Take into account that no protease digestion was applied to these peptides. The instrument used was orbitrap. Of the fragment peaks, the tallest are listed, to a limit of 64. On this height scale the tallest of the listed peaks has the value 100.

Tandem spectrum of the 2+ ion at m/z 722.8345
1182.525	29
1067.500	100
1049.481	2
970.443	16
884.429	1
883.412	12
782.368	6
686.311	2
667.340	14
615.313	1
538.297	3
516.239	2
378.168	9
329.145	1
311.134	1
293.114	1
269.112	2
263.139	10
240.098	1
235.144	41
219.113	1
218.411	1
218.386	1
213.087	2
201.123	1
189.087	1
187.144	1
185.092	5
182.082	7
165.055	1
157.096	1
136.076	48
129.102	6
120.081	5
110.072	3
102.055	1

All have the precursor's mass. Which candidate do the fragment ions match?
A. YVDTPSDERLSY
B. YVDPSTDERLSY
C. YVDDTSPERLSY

B; YVDPSTDERLSY.

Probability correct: 99%
Labelled peaks: 182.082 is y1 +Y, 269.112 is y2 +S, 538.297 is y4 +RL, 667.340 is y5 +E, 782.368 is y6 +D, 883.412 is y7 +T, 970.443 is y8 +S, 1067.500 is y9 +P, 1182.525 is y10 +D, 263.139 is b2 +YV, 378.168 is b3 +D, 1049.481 is y9-H2O, 235.144 is a2, 157.096 is internal PS-CO, 185.092 is internal PS, 189.087 is internal ST, 201.123 is internal LS, 213.087 is internal DP, 686.311 is internal PSTDER, 102.055 is immonium E, 136.076 is immonium Y